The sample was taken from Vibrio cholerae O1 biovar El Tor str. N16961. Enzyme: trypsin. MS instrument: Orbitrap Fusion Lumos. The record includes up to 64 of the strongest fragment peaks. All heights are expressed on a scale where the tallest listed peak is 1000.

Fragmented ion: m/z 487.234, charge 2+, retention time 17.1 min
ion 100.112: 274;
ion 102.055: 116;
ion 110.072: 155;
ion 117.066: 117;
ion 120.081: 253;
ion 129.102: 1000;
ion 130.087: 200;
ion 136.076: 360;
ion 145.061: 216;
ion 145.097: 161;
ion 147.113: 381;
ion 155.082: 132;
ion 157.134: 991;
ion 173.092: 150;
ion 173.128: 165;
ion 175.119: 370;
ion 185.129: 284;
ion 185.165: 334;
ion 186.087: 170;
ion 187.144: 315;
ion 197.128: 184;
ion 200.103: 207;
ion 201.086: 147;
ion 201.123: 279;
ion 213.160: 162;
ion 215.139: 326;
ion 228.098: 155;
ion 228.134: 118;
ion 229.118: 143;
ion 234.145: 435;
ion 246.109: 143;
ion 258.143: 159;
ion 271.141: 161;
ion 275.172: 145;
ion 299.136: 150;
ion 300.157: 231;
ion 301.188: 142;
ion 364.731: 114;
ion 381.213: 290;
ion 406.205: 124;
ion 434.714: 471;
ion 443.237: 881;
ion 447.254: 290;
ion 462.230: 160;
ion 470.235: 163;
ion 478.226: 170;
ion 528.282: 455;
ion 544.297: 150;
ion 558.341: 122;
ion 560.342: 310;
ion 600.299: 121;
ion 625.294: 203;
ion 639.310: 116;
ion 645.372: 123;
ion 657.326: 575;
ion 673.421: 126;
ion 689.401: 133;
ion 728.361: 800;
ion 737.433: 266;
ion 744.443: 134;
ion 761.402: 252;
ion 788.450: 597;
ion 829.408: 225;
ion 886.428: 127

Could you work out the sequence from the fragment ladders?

The precursor has m/z 487.234 and charge 2+, which gives a neutral mass of 972.453 Da.

The y ladder begins at 19.018 (water plus a proton) and is read from the C-terminus:
y1 147.113: +128.095 = K
y2 234.145: +87.032 = S
y3 381.213: +147.068 = F
y4 528.282: +147.069 = F
y5 657.326: +129.044 = E
y6 728.361: +71.035 = A
y7 829.408: +101.047 = T
y8 886.428: +57.020 = G
What remains between the final y ion and the whole peptide (MH+)? 87.03 = S

From a start of one proton (1.007), the b ions read from the N-terminal end:
b2 145.061: +144.054 = tentatively G + S, order unknown
b3 246.109: +101.048 = T

Result: SGTAEFFSK, 972.455 Da (calculated).

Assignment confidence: confident, 99%
Annotation: 147.113 y1, 234.145 y2, 381.213 y3, 528.282 y4, 657.326 y5, 728.361 y6, 829.408 y7, 886.428 y8, 145.061 b2, 246.109 b3, 129.102 y1-H2O, 130.087 y1-NH3, 639.310 y5-H2O, 406.205 y7-H2O²⁺, 434.714 y8-H2O²⁺, 228.098 b3-H2O, 299.136 b4-H2O, 117.066 a2, 478.226 p-H2O²⁺, 102.055 imm E, 120.081 imm F
Apparently also in the isolation window: AIDIITAQK/2 at m/z 486.79, with 185.129 b2, 275.172 y2, 300.157 b3, 447.254 y4, 560.342 y5, 673.421 y6, 788.450 y7